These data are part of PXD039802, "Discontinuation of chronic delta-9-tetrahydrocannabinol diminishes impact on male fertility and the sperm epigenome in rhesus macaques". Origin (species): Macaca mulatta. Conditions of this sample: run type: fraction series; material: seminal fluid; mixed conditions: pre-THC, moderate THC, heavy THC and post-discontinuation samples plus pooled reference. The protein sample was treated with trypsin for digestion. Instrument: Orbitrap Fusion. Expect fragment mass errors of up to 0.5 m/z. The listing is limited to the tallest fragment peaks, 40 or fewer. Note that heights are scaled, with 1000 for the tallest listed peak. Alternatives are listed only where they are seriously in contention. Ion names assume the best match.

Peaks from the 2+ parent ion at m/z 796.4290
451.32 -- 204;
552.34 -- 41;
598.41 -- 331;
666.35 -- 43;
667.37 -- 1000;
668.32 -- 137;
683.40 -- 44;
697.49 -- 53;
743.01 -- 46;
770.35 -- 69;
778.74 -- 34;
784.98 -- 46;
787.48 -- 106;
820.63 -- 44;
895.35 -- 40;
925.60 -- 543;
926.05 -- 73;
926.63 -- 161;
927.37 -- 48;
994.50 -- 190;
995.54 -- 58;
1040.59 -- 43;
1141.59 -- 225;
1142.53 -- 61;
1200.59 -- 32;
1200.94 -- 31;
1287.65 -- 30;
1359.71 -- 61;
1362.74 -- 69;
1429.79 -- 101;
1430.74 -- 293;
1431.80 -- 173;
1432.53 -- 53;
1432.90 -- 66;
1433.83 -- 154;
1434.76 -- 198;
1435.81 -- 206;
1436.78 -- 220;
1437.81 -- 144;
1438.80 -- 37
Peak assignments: y1 +K[TMTpro] at 451.32 | y2 +F at 598.41 | y3 +V at 697.49 | y5 +MP at 925.60 | y6 +D at 1040.59 | y7 +C[Carbamidomethyl] at 1200.59 | b2 +[TMTpro]-SC[Carbamidomethyl] at 552.34 | b3 +D at 667.37 | b5 +MP at 895.35 | b6 +V at 994.50 | b7 +F at 1141.59 | a4 at 770.35 | precursor-H2O++ at 787.48 | b3 isotope at 668.32 | b6 isotope at 995.54 | b7 isotope at 1142.53
Putative IDs:
1. [TMTpro]-SC[Carbamidomethyl]DMPVFK[TMTpro] [almost certain, 98%]
PTMs: a TMTpro tag on the N-terminus, carbamidomethylation on C2 and a TMTpro tag on K8
Chemical formula: C58[13C]14H116N12[15N]4O19S2
Calculated mass: 1590.8395 Da
Mass error: +2.5 ppm
Explained intensity: 57%
Bonds covered: 6 of 7
Measured neutral mass: 1590.843 Da
Order taken from the database: M4-P5